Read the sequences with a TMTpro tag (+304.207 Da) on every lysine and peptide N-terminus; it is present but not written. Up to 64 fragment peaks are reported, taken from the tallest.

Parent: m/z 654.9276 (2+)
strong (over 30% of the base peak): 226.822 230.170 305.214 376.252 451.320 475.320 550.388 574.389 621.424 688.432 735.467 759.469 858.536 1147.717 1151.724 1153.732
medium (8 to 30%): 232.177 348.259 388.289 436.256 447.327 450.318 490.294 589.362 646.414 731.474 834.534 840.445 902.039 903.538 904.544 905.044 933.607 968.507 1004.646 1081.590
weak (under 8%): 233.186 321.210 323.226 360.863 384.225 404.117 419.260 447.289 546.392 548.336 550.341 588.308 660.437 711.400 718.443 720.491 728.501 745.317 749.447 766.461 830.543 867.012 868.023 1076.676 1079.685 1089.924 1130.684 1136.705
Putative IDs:
1) AVVNAVK - 99%
PTMs: only the fixed ones; Theoretical neutral mass: 1307.8422 Da; Mass error: -1.2 ppm; Intensity explained: 54%; Bond coverage: 6 of 6; Precursor neutral mass: 1307.841 Da; Residues whose order the peaks leave open: none
Marked peaks: 305.214 (whole tag); 348.259 (a1); 376.252 (b1); 384.225 (int. VVNA); 447.327 (a2); 451.320 (y1); 475.320 (b2); 546.392 (a3); 550.388 (y2); 574.389 (b3); 621.424 (y3); 646.414 (parent-NH3++); 660.437 (a4); 688.432 (b4); 718.443 (y4-NH3); 731.474 (a5); 735.467 (y4); 759.469 (b5); 830.543 (a6); 834.534 (y5); 858.536 (b6); 933.607 (y6)

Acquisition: enzyme=trypsin. These spectra were measured on Orbitrap Fusion Lumos.